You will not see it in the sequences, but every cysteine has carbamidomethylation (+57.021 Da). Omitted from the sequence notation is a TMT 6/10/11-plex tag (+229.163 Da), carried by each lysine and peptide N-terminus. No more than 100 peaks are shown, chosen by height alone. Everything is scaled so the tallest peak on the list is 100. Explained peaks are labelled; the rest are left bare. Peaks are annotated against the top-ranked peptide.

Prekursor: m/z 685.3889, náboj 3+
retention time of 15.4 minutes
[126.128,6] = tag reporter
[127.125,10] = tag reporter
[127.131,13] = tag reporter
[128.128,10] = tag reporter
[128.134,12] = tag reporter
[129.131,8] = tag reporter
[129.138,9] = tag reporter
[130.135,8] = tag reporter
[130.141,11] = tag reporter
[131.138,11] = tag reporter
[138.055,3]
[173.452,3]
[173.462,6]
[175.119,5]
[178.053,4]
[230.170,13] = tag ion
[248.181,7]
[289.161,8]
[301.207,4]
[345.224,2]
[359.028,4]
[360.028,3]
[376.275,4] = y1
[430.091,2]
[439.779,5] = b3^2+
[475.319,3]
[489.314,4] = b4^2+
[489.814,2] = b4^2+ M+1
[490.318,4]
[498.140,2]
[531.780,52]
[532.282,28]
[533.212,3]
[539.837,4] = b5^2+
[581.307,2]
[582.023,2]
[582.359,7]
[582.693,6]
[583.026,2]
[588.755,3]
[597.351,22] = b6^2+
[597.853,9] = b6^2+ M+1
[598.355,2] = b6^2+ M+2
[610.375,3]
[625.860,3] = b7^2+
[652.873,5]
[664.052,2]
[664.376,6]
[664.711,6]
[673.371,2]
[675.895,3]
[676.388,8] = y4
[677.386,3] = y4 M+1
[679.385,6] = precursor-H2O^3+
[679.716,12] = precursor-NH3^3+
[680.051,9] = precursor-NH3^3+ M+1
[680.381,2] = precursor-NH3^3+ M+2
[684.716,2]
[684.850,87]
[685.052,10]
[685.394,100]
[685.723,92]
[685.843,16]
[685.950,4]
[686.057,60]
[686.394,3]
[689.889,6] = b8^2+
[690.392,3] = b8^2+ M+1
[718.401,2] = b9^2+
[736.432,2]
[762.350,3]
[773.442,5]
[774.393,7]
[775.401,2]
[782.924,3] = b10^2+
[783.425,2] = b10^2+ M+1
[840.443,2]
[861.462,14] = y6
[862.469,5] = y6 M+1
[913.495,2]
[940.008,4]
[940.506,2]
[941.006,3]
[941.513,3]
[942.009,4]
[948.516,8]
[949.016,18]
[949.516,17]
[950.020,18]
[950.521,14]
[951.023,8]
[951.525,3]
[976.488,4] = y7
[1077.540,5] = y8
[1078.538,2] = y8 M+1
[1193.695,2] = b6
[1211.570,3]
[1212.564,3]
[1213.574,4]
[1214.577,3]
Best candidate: YKQVTN(deam)GQGENK
Confidence in the match: 99%
Elemental formula: C81[13C]12H151N20[15N]3O28
Calculated mass: 2053.1413 Da
Mass error: +1.8 ppm
Intensity explained: 26%
Backbone bonds with an ion: 9 of 11
Organism: Homo sapiens
Observed mass: 2053.145 Da

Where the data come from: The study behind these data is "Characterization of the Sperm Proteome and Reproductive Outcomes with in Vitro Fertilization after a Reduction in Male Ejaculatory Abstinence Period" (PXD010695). Organism: Homo sapiens. The proteins underwent trypsin digestion. Instrument: Orbitrap Fusion (fragmentation by HCD).